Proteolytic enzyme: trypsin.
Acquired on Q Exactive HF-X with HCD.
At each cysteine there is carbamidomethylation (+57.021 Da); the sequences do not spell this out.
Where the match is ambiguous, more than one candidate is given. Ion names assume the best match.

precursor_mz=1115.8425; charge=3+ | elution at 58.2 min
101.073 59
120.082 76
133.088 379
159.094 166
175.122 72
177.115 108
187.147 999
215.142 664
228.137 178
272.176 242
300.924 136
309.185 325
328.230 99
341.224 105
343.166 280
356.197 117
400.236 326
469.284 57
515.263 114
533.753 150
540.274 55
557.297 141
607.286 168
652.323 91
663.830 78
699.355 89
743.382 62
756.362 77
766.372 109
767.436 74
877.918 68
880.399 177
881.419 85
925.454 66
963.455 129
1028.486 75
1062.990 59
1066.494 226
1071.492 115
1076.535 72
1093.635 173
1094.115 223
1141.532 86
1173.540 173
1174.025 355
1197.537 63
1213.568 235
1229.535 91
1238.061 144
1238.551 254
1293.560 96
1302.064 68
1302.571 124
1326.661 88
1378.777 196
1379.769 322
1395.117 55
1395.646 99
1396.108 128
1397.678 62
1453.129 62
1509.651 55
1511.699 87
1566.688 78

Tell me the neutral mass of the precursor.
The neutral mass is 3344.506 Da, from (m/z − 1.00728) × 3.

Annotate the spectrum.
m/z 175.12: y1
m/z 272.18: y2
m/z 400.24: y3
m/z 515.26: y4
m/z 652.32: y5
m/z 766.37: y6
m/z 880.40: y7
m/z 1066.49: y8
m/z 533.75: y8^2
m/z 1213.57: y9
m/z 607.29: y9^2
m/z 1326.66: y10
m/z 663.83: y10^2
m/z 1397.68: y11
m/z 699.36: y11^2
m/z 756.36: y12^2
m/z 877.92: y14^2
m/z 963.46: y16^2
m/z 1071.49: y18^2
m/z 1173.54: y20^2
m/z 1238.06: y21^2
m/z 1302.06: y22^2
m/z 1395.12: y23^2
m/z 1509.65: y25^2
m/z 215.14: b2
m/z 328.23: b3
m/z 557.30: b5
m/z 743.38: b6
m/z 1062.99: y18-17^2
m/z 1229.54: y21-17^2
m/z 1293.56: y22-17^2
m/z 540.27: b5-17
m/z 187.15: a2
m/z 228.14: int(LN)
m/z 341.22: int(ILN)
m/z 343.17: int(LND)
m/z 101.07: imm. Q
m/z 120.08: imm. F
m/z 159.09: imm. W
m/z 1302.57: y22^2 isotope

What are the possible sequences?
TILNDWQEGM[Oxidation]SEGNGWNALFWNNHDQPR
Probability correct: 0.99